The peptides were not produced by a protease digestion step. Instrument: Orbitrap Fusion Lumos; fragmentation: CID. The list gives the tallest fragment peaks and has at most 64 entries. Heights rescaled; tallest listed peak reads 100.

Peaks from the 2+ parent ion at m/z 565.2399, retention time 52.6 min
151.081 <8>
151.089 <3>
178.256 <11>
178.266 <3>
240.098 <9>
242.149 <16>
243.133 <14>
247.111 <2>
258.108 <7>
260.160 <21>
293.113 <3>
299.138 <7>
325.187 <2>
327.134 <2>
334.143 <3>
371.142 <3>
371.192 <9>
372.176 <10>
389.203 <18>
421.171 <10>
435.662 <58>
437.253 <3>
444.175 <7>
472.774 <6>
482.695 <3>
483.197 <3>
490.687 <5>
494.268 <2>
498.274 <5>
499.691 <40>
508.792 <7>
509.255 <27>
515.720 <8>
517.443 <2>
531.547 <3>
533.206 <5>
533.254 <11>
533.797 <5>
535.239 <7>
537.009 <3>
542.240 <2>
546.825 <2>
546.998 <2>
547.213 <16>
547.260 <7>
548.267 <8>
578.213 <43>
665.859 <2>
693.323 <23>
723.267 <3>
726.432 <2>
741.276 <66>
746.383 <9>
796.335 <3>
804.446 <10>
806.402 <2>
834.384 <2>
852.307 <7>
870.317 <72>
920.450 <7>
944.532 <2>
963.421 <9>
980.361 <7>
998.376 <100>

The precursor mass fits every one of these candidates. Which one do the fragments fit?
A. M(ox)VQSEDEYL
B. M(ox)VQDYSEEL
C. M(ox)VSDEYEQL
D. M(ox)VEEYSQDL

(C)
The b and y ions that match come to 2 for A, 2 for B, 9 for C and 2 for D.

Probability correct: 0.99
Annotated peaks:
998.376  b8
870.317  b7
741.276  b6
578.213  b5
260.160  y2
389.203  y3
242.149  y2-H2O
243.133  y2-NH3
372.176  y3-NH3
421.171  internal-YEQ
240.098  internal-EQ-H2O
371.192  y3-H2O
535.239  y4-NH3
852.307  b7-H2O
980.361  b8-H2O
258.108  internal-EQ
334.143  b3
293.113  internal-EY
796.335  y6
723.267  b6-H2O
247.111  b2